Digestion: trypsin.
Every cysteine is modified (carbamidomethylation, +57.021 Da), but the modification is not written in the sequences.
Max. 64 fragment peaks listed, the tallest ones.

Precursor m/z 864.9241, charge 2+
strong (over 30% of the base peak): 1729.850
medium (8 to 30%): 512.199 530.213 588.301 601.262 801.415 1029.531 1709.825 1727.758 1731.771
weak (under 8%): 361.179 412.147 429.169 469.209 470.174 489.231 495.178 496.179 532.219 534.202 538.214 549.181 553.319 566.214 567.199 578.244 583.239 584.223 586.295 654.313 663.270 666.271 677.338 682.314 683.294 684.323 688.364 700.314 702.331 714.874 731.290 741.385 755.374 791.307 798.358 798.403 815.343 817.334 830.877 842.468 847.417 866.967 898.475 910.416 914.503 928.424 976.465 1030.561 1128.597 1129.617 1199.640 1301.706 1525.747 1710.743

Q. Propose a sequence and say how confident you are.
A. ADNQTAVDINVVQGER (confidence 99%)

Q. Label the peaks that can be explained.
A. y3 (361.18), b4-17 (412.15), b4 (429.17), y4 (489.23), b5-18 (512.20), b5 (530.21), b6-18 (583.24), b6-17 (584.22), y5 (588.30), b6 (601.26), b7-18 (682.31), b7-17 (683.29), b7 (700.31), y13^2+ (714.87), y7 (801.42), b8 (815.34), b9-18 (910.42), y8 (914.50), b9 (928.42), y9 (1029.53), y10 (1128.60), y11 (1199.64), y14-17 (1525.75)

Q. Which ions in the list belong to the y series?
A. y3, y4, y5, y7, y8, y9, y10, y11 and y13.